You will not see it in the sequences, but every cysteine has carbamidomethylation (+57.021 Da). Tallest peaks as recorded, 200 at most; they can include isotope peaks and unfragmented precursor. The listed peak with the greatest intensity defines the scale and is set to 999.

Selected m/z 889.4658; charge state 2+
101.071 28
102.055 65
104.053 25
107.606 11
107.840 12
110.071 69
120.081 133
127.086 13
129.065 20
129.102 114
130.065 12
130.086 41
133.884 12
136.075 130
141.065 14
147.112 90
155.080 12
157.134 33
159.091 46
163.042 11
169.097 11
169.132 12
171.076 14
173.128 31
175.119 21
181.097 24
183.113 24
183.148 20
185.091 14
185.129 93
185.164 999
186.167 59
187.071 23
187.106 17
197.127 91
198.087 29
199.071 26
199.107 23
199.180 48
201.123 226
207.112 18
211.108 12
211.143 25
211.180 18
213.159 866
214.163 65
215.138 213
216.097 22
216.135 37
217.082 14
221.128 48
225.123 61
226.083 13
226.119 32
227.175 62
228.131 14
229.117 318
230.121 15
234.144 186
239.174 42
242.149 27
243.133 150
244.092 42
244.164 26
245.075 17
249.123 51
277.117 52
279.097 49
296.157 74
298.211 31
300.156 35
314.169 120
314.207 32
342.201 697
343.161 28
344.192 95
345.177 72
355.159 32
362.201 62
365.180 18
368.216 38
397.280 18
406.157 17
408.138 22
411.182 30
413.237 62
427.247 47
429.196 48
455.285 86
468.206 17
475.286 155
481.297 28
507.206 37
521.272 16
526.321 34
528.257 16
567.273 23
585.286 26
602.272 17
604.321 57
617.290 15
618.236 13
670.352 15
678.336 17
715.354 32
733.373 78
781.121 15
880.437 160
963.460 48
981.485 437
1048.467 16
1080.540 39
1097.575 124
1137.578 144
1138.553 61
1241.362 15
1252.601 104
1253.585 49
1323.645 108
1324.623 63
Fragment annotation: y1 (147.112), y2 (234.144), y3 (362.201), y4 (475.286), y6 (733.373), y7 (880.437), y8 (981.485), y10 (1137.578), y11 (1252.601), y12 (1323.645), b2 (213.159), b3 (342.201), b4 (455.285), b5 (526.321), y1-H2O (129.102), y1-NH3 (130.086), y2-H2O (216.135), y3-H2O (344.192), y3-NH3 (345.177), y6-H2O (715.354), a2 (185.164), a3 (314.207), internal LA-CO (157.134), internal VT-CO (173.128), internal VT-H2O (183.113), internal LA (185.129), internal AD (187.071), internal QS-H2O (198.087), internal VT (201.123), internal VE-H2O (211.108), internal EL-CO (215.138), internal QS (216.097), internal TF-CO (221.128), internal EL-H2O (225.123), internal VE (229.117), internal LQ (242.149), internal EL (243.133), internal ADG (244.092), internal TF (249.123), internal FE (277.117), internal ELA-H2O (296.157), internal LAD (300.156), internal ELA (314.169), internal ADGV (343.161), internal FEE (406.157), internal VELA (413.237), internal ELAD (429.196), internal TFEE (507.206), imm Q (101.071), imm E (102.055), imm F (120.081), a2 isotope (186.167), b2 isotope (214.163), internal VE isotope (230.121)
Candidate sequences:
  LVELADGVTFEELQSK (99%)
Modified residues: none
Calculated mass: 1776.9145 Da
Share of listed intensity explained: 78%
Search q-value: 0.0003
Residues the ladder does not order: L1-V2, G7-V8

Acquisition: Peptides were generated by digestion with trypsin. What were the spectra measured on? Q Exactive. Charge deconvolution was applied to those fragments whose charge was readable.